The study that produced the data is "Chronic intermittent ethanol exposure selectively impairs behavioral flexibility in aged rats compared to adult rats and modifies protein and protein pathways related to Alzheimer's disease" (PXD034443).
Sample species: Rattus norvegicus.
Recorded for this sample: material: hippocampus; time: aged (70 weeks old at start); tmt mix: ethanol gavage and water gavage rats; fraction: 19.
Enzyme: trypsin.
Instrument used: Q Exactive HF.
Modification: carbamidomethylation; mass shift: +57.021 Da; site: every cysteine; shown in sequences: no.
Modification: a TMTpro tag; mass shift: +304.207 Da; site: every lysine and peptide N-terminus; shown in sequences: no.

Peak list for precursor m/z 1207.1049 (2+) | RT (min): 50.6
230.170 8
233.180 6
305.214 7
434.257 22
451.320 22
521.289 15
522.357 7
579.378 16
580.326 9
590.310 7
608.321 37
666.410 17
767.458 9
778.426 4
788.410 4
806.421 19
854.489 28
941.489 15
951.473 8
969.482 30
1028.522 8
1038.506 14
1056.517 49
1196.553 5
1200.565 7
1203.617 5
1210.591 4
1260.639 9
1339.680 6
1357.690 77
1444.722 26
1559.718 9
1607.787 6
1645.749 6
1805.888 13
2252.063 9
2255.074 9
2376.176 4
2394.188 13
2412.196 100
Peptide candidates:
1) ESSPTYSPGFSDSTSGAK (confidence 99%)
Molecular formula: C92[13C]14H163N21[15N]4O38
Error: +0.4 ppm
Intensity explained: 75%
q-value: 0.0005
From protein: Microtubule-associated protein 1B (Map1b, P15205)
Residues: 1784-1801
Protein's organism: Rattus norvegicus
Residues whose order the peaks leave open: P4-T5, F10-D12
Identified fragments:
305.214: cleaved tag
434.257: b1
451.320: y1
521.289: b2
522.357: y2
579.378: y3
580.326: a3
590.310: b3-H2O
608.321: b3
666.410: y4
767.458: y5
778.426: a5
788.410: b5-H2O
806.421: b5
854.489: y6
941.489: a6
951.473: b6-H2O
969.482: b6
1028.522: a7
1038.506: b7-H2O
1056.517: b7
1203.617: y9
1210.591: b9
1260.639: y10
1339.680: y11-H2O
1357.690: y11
1444.722: y12
1559.718: b12
1607.787: y13
1805.888: y15